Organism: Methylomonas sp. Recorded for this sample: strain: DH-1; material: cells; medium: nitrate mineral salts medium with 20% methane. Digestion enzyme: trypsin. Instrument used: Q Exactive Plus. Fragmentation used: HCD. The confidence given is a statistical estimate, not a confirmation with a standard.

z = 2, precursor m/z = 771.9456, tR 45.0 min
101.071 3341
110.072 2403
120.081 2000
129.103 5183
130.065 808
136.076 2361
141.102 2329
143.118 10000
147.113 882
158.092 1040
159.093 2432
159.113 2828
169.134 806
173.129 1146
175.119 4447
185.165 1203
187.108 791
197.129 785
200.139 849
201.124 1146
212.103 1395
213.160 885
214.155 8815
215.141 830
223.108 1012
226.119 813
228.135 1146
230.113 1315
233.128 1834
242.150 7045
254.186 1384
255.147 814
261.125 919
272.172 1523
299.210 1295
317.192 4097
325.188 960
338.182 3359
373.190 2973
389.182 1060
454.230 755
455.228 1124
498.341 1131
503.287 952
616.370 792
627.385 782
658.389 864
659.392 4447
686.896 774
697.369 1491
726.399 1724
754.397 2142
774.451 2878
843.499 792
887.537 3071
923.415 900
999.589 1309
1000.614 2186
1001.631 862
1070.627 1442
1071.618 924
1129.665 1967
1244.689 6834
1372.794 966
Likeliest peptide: [Carbamidomethyl]-LKDELIFELLPR - 65%; alternatively [Carbamidomethyl]-IKDELIFELLPR - 25%
These differ only by I and L, which have the same mass.
Measured neutral mass: 1541.877 Da
Annotation, taking the likeliest candidate: 143.118 is a1, 1244.689 is y10, 175.119 is y1, 887.537 is y7, 774.451 is y6, 1000.614 is y8, 120.081 is imm. F, 1129.665 is y9, 272.172 is y2, 299.210 is b2, 498.341 is y4, 158.092 is y1-NH3, 1372.794 is y11, 503.287 is internal ELIF, 255.147 is y2-NH3, 627.385 is y5, 686.896 is y11++